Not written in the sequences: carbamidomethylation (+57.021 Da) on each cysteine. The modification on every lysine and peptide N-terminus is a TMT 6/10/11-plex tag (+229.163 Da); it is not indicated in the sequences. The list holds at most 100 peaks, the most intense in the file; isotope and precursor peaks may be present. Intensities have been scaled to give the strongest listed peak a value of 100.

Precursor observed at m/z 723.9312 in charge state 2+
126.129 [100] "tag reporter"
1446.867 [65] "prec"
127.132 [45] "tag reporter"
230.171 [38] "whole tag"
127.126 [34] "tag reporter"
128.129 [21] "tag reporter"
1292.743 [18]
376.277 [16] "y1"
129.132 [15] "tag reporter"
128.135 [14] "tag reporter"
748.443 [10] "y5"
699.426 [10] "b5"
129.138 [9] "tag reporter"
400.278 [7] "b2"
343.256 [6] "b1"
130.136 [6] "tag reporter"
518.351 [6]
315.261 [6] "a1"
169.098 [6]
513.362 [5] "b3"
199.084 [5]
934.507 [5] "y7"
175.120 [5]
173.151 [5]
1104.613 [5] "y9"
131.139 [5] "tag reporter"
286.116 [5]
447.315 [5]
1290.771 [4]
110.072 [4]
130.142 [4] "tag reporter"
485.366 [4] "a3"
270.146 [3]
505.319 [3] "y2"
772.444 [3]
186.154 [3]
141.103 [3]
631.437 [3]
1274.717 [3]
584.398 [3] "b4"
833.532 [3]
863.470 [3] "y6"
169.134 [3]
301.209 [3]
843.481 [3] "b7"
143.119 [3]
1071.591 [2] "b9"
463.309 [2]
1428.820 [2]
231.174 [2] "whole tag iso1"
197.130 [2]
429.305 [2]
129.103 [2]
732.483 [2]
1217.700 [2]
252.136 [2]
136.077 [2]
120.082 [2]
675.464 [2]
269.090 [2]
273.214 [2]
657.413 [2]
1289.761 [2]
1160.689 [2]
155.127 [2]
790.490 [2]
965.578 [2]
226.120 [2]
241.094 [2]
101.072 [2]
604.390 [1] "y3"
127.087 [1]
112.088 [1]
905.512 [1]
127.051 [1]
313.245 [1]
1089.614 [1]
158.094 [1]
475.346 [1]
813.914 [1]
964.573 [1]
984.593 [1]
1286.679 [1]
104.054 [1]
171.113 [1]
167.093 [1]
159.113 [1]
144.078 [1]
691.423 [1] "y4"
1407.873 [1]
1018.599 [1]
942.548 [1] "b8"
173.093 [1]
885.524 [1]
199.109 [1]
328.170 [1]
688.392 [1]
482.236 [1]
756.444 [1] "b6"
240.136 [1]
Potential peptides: {"LGIADGSVEK": "secure"}
Mods: only the fixed ones
Formula: C58[13C]8H113N13[15N]2O20
Calculated monoisotopic mass: 1445.8495 Da
Precursor error: -1.2 ppm
Share of listed intensity explained: 73%
Species: Cupriavidus necator
Precursor neutral mass: 1445.848 Da
Cleavage: one end was not made by the enzyme
Residues whose order the peaks leave open: none

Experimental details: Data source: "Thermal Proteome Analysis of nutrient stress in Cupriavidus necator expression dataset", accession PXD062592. The sample derives from Cupriavidus necator H16. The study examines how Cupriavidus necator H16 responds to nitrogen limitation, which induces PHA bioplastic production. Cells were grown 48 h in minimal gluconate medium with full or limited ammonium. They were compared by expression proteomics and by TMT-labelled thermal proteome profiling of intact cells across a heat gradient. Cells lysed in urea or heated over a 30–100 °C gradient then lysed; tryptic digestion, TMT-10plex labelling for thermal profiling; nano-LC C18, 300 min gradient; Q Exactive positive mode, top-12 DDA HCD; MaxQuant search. Sample conditions: strain: H16; material: cells. The protease used was trypsin. For these measurements the instrument was Q Exactive. Processing: isotope clusters collapsed and converted to charge 1; other peaks left as measured.